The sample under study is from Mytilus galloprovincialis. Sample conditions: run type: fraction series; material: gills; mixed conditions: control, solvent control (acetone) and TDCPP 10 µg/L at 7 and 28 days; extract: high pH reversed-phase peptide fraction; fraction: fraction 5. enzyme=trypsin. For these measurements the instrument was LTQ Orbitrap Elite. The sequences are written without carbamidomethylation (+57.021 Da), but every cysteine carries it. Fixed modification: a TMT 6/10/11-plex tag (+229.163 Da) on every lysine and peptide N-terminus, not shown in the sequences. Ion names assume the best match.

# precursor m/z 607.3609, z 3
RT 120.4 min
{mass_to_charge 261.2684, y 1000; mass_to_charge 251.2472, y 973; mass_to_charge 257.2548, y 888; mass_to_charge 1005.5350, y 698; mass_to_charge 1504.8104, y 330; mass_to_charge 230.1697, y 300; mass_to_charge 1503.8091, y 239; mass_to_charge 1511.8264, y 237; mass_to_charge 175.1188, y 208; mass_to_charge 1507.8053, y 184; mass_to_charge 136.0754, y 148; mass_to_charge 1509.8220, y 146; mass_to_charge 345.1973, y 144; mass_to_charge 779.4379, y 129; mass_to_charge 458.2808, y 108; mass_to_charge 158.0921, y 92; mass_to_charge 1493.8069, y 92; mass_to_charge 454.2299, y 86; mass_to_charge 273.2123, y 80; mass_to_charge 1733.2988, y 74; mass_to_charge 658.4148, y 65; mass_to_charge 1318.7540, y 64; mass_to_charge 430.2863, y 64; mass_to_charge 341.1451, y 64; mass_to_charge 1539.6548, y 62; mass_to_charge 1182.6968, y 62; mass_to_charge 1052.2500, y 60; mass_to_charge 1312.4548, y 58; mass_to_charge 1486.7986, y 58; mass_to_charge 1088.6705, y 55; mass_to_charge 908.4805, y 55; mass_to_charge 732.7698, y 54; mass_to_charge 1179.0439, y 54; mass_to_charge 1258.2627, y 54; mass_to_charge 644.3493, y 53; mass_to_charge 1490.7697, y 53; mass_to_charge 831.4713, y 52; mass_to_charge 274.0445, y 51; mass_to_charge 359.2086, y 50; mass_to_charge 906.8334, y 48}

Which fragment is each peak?
mz,ion
136.0754,immonium Y
158.0921,y1-NH3
175.1188,y1
230.1697,intact tag
341.1451,int. PEN
345.1973,b1
430.2863,a2
454.2299,int. PENL
458.2808,b2
779.4379,y6
908.4805,y7
1005.5350,y8

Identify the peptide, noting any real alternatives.
1. DLKPENLLYTR (99%)

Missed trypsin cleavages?
Count: 0.

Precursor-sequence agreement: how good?
The deviation from the calculated m/z of 607.3609 is 0.0 ppm.

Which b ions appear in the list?
b1 and b2.

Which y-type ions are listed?
y1, y6, y7 and y8.